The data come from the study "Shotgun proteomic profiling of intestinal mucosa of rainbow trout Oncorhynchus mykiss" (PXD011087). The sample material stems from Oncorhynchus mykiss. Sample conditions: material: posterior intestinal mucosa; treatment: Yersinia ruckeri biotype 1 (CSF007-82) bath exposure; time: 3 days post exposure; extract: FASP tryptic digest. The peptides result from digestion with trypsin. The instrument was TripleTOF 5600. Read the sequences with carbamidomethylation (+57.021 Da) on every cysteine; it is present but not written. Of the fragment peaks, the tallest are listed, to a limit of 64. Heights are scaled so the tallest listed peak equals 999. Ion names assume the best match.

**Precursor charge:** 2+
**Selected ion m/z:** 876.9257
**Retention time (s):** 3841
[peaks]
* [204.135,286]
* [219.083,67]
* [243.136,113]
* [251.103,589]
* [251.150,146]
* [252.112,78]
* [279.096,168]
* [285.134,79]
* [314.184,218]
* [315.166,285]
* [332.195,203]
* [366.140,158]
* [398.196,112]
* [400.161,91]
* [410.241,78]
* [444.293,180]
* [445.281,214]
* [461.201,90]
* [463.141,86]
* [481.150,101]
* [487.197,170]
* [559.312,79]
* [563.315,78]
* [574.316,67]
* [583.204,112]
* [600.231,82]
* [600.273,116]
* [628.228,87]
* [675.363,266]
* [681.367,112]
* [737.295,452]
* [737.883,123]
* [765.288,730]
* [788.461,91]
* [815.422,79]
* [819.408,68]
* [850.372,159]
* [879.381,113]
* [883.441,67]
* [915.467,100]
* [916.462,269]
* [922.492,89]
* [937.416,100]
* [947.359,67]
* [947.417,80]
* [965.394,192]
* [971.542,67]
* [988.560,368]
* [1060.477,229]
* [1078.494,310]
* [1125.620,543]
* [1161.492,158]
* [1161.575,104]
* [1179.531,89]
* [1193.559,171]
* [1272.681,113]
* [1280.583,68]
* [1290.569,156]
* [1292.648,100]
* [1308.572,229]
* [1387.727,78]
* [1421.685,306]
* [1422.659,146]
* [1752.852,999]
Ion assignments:
- prec, 1752.85
- b6, 765.29
- a2, 251.10
- y10, 1125.62
- y9, 988.56
- b9, 1078.49
- b12, 1421.69
- y2, 204.14
- y3-NH3, 315.17
- y6, 675.36
- b11, 1308.57
- b9-H2O, 1060.48
- y3-H2O, 314.18
- y4, 445.28
- y3, 332.20
- b8, 965.39
- b2, 279.10
- b11-H2O, 1290.57
- internal HL, 251.15
- y13 2+, 737.88
- y11, 1272.68
- internal EL, 243.14
- b4, 481.15
- internal DFH, 400.16
- y7, 788.46
- b10, 1179.53
- b5, 628.23
- b4-H2O, 463.14
- a5, 600.23
- internal FH, 285.13
- y10 2+, 563.32
- y12, 1387.73
- y14 2+, 819.41
- a11, 1280.58
- y5, 574.32
- y9-NH3, 971.54
First choice: DYSDFHLSITELQGK
P(correct): 0.99
Calculated mass: 1751.8366 Da
Observed mass: 1751.837 Da
Order not shown by the fragments: L7-S8, G14-K15